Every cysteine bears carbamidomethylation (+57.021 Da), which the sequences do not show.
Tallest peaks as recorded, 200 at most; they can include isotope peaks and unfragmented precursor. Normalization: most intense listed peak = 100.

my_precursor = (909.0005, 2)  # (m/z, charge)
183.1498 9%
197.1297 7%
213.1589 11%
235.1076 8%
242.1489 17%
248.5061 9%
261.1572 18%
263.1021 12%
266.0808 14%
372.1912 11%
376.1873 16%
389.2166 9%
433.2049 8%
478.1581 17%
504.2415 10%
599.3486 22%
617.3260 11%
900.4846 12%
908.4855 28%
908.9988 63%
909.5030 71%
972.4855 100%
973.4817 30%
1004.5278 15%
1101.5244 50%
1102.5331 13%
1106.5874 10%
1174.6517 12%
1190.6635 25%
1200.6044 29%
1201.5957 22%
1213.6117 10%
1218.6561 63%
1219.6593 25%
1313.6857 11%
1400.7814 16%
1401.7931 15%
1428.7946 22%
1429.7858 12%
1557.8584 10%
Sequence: LFLDRDLMTLPIQNK
Est. probability: 0.90
Elemental formula: C82H137N21O23S | Monoisotopic mass: 1815.9917 Da | Explained intensity: 42% | Protein's organism: Homo sapiens | Order not fixed by the main ion series: L1-F2, L3-M8, T9-L10, P11-I12, Q13-K15
Labelled peaks:
261.1572: b2
372.1912: y3-17
389.2166: y3
599.3486: y5
900.4846: parent-17(2+)
908.9988: parent(2+)
909.5030: parent(2+) M+1
1004.5278: b8
1190.6635: a10
1218.6561: b10
1219.6593: b10 M+1
1428.7946: b12
1429.7858: b12 M+1
Apparently also in the isolation window: DFLQLVEPGGGGSANSLR (2+, m/z 908.96): b2 263.1021, b3 376.1873, b5 617.3260, y11 972.4855, y12 1101.5244, y13 1200.6044, y14 1313.6857

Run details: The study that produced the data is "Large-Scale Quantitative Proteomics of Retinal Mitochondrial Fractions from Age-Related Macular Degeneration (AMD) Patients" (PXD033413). The specimen is from Homo sapiens. Experimental condition: material: retinal pigment epithelium, organelle-enriched fraction; clinical group: early AMD (Minnesota Grading System stage 2). Digestion enzyme: trypsin. Note that the instrument was Orbitrap Fusion Lumos.